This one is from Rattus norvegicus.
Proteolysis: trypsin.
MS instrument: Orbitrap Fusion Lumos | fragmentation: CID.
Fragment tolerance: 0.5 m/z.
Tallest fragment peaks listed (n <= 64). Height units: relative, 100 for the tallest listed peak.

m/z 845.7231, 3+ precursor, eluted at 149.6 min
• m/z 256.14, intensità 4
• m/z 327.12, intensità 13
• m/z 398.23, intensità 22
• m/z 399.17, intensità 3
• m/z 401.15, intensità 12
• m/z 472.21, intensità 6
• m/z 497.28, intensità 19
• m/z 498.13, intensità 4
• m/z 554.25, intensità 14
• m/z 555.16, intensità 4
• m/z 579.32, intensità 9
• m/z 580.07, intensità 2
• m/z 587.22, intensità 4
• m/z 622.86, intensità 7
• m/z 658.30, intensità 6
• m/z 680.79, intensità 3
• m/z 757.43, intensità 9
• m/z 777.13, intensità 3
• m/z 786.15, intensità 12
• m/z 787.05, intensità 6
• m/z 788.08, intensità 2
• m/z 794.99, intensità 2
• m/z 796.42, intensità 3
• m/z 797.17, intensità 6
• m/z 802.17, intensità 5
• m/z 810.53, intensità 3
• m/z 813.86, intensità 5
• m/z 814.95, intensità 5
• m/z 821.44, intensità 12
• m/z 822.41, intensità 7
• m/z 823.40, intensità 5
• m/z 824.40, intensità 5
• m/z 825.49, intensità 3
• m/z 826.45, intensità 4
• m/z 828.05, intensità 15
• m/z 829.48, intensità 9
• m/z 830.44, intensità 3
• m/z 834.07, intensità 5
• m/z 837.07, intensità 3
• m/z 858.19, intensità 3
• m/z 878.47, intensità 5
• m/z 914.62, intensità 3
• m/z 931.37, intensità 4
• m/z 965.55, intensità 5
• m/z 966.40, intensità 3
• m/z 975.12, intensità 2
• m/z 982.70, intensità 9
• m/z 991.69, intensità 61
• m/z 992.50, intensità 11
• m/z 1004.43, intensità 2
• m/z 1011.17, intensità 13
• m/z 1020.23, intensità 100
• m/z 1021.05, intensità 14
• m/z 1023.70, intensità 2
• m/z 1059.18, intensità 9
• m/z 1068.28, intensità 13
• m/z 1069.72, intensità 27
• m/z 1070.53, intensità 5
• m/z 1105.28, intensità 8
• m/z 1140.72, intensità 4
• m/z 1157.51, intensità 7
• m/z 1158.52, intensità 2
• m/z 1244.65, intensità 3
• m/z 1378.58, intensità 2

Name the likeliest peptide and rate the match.
1) (+42.01)-AAAAAVGPGLGSGPGDSPEGSEADAPER | very high, 99%

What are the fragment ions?
401.15	y3
472.21	y4
587.22	y5
658.30	y6
931.37	y9
1157.51	y11
579.32	y11++
1244.65	y12
622.86	y12++
757.43	y15++
786.15	y16++
829.48	y17++
914.62	y19++
991.69	y21++
1020.23	y22++
1069.72	y23++
1140.72	y25++
256.14	b3
327.12	b4
398.23	b5
497.28	b6
554.25	b7
821.44	b10
878.47	b11
965.55	b12
1378.58	b17
975.12	b23++
1068.28	b25++
1011.17	y22-H2O++
1004.43	b13-H2O
1059.18	b25-H2O++
399.17	b5 M+1
498.13	b6 M+1
555.16	b7 M+1
966.40	b12 M+1
1158.52	y11 M+1

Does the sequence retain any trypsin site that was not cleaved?
Count: 0.